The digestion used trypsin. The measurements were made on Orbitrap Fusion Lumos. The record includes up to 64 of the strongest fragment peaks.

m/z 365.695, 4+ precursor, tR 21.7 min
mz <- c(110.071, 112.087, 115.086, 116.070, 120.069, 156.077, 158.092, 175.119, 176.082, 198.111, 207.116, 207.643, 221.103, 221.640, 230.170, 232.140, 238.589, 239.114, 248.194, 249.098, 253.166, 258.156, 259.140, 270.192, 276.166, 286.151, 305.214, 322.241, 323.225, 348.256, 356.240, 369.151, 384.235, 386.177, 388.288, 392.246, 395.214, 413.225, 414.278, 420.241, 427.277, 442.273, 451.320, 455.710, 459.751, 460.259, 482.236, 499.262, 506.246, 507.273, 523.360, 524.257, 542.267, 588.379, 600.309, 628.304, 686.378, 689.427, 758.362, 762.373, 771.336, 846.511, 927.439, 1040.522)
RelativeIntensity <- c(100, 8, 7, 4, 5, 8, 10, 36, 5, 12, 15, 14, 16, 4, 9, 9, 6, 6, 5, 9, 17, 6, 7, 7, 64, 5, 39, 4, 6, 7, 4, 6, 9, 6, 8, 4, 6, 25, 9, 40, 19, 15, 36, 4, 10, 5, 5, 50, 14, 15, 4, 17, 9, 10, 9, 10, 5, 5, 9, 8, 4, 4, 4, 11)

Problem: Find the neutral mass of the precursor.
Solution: Result 1458.751 Da; calc: (m/z − 1.00728) × 4.

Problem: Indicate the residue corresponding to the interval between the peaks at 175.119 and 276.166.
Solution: The step is 101.047; threonine (T) has residue mass 101.048 and matches it.

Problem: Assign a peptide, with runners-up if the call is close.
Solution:
- [TMTpro]-DLRNDEHTR | 99%

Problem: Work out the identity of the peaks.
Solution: 110.071 imm H, 276.166 y2, 499.262 LRND internal, 420.241 b1, 305.214 whole tag, 175.119 y1, 413.225 y3, 524.257 y4-H2O, 221.103 HT-H2O internal, 207.116 y3^2+, 198.111 y3-H2O^2+, 1040.522 y8, 158.092 y1-NH3, 459.751 b5^2+, 384.235 LRN internal, 542.267 y4, 112.087 imm R-NH3, 259.140 y2-NH3, 270.192 LR internal, 395.214 y3-H2O, 239.114 HT internal, 258.156 y2-H2O, 386.177 RND internal, 689.427 b3, 455.710 y7-NH3^2+, 771.336 y6, 927.439 y7, 392.246 a1

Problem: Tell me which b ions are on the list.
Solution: b1, b3 and b5.

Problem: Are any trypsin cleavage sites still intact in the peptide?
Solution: The missed-cleavage count is 1, with no cut after R3.

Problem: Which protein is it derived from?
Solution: Transforming protein RhoA (Rhoa, Q9QUI0), residues 120 to 128.